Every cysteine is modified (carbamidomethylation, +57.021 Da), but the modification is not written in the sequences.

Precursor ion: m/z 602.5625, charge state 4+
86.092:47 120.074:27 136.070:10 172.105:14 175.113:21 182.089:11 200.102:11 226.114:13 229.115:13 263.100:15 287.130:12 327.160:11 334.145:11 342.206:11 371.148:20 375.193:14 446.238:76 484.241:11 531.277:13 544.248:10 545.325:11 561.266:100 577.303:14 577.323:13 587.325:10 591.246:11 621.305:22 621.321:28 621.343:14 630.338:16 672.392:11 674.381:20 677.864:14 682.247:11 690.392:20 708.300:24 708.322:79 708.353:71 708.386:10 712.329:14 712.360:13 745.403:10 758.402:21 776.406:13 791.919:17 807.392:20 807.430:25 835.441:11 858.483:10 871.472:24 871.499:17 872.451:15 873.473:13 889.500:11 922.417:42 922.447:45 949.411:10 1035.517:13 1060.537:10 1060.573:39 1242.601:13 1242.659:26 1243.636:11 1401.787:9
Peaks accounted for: 561.266 y5, 708.322 y6, 446.238 y4, 922.417 y8, 621.321 b12-H2O++, 871.472 b8-H2O, 758.402 b7-H2O, 690.392 internal PQTIHL, 807.392 y7, 791.919 b15-H2O++, 872.451 b8-NH3, 263.100 internal FD, 621.343 b6-H2O, 677.864 b13-H2O++, 375.193 y3, 172.105 a2, 1242.601 b12-NH3, 776.406 b7, 1035.517 y9, 287.130 y2-NH3, 484.241 internal PSGEI, 200.102 b2, 182.089 b2-H2O, 889.500 b8
Top candidate: QAPQTIHLPSGEILDVFDAAER
Match confidence: 90%
Modifications: none | Elemental formula: C106H167N29O35 | Matched intensity: 46% | Bond coverage: 10 of 21 | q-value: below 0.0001 | Protein: Cytoplasmic aconitate hydratase (ACO1, P21399) | Protein positions: 737-758 | Species: Homo sapiens | Neutral mass: 2406.221 Da

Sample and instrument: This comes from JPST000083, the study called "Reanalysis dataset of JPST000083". The biological material was derived from Homo sapiens. The proteins underwent trypsin digestion. Instrument: TripleTOF 5600.